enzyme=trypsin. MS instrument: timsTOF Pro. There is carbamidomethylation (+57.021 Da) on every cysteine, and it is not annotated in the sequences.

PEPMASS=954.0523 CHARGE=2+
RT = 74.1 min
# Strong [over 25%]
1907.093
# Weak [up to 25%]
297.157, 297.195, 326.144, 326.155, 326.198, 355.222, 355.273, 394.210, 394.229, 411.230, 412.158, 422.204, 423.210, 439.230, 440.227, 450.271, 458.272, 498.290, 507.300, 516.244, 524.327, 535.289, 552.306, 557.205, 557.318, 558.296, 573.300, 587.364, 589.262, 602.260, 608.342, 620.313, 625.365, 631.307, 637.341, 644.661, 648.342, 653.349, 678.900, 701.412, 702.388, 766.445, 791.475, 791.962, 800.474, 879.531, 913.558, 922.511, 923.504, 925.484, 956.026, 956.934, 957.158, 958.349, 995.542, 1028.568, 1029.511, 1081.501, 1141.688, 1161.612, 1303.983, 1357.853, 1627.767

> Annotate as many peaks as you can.
458.272 -> y4, 573.300 -> y5 +D, 800.474 -> y7 +VK, 913.558 -> y8 +I, 1028.568 -> y9 +D, 791.475 -> y14++, 326.144 -> b4, 439.230 -> b5 +I, 552.306 -> b6 +I, 653.349 -> b7 +T, 766.445 -> b8 +L, 879.531 -> b9 +L, 422.204 -> b5-NH3, 535.289 -> b6-NH3, 625.365 -> a7, 1907.093 -> precursor

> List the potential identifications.
GGPNIITLLDIVKDPVSR [near certain]